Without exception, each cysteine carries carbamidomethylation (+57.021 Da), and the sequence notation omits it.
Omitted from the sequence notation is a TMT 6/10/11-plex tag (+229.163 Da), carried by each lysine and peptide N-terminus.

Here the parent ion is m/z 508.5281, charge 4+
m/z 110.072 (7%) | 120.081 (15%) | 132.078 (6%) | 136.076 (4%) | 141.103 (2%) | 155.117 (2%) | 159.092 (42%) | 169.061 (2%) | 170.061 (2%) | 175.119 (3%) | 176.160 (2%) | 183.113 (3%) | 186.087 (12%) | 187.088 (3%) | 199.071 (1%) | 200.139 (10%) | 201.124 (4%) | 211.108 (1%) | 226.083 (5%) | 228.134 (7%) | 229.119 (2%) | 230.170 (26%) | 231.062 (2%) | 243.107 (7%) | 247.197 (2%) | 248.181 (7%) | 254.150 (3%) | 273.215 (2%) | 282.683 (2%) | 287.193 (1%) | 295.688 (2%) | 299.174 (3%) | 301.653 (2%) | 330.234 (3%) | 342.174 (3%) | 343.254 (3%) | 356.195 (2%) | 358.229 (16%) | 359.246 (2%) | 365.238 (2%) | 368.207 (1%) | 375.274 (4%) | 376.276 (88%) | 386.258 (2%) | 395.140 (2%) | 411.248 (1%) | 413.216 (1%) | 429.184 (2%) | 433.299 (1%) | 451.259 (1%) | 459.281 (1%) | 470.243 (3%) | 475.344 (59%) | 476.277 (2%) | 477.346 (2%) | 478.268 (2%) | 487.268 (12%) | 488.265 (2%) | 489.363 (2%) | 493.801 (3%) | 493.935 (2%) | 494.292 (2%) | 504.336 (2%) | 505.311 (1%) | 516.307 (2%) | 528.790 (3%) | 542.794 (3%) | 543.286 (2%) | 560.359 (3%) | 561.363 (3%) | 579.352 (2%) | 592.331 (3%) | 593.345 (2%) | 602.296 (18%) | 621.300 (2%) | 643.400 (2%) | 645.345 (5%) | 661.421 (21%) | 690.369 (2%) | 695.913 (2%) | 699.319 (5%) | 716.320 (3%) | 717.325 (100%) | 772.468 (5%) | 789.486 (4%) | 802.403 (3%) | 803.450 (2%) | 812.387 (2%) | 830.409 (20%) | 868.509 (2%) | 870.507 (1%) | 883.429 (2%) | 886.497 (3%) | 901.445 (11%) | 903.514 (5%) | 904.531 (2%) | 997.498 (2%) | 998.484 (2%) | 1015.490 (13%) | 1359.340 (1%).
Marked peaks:
376.28,y1 +K
475.34,y2 +V
661.42,y3 +W
789.49,y4 +Q
358.23,b1 +Q
487.27,b2 +E
602.30,b3 +D
717.33,b4 +D
830.41,b5 +L
901.45,b6 +A
1015.49,b7 +N
359.25,y1-NH3
886.50,y5-NH3
470.24,b2-NH3
699.32,b4-H2O
883.43,b6-H2O
330.23,a1
459.28,a2
186.09,internal AN
200.14,internal NI-CO
201.12,internal DL-CO
228.13,internal NI
229.12,internal DL
231.06,internal DD
243.11,internal NQ
356.20,internal INQ
413.22,internal ANIN
159.09,imm(W)
230.17,intact tag
Top hit: QEDDLANINQWVK
Match probability: 99%
Precursor mass error: -0.3 ppm; Intensity explained: 73%; Bond coverage: 11 of 12; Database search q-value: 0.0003; Residues whose order the peaks leave open: I8-N9

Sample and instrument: Organism of origin: Homo sapiens. Sample conditions: material: vitreous humor. The proteins had been digested by trypsin. For these measurements the instrument was Orbitrap Exploris 480 and fragmentation was done by HCD.